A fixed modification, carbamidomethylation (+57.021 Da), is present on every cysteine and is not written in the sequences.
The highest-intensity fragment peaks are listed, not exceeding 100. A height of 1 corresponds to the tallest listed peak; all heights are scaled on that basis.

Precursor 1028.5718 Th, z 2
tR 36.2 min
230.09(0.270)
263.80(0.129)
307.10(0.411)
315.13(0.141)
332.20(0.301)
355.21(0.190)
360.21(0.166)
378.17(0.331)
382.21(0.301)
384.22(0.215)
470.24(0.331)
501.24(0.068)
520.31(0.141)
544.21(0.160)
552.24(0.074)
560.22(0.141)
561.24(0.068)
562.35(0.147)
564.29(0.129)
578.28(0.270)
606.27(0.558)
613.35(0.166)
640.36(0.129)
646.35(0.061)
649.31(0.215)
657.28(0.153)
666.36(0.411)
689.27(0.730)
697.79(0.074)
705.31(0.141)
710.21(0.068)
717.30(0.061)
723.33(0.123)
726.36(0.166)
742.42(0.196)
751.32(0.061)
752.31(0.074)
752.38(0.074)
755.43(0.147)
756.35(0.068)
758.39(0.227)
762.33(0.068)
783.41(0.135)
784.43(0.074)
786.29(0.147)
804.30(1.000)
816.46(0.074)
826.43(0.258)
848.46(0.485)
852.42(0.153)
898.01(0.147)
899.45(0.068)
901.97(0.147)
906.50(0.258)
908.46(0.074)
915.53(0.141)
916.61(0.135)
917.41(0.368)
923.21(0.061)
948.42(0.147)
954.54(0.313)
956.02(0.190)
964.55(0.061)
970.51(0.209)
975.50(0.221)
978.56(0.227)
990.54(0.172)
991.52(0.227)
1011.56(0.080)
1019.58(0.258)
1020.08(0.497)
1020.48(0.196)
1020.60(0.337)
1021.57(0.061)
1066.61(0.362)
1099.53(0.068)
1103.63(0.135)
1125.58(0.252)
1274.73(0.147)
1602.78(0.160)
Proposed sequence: YVVNLGHGILPNIPVDHAK
Confidence: probable
Mods: none
Theoretical neutral mass: 2055.1265 Da
Precursor mass error: +1.2 ppm
Measured neutral mass: 2055.129 Da
Order not fixed by the main ion series: Y1-G6, G8-I9, P11-I13, P14-V15, H17-K19
Fragment ions: y3 355.21, y4 470.24, y6 666.36, y9 990.54, y10 1103.63, b6 646.35, b7 783.41, b10 1066.61, precursor-H2O(2+) 1019.58, precursor-NH3(2+) 1020.08

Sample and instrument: Biological source: Flavobacterium sp. F52. Conditions of this sample: strain: DSM2064 (UW101); material: whole cells; medium: minimal A medium with xyloglucan. Protease used: trypsin. The data come from Orbitrap Fusion.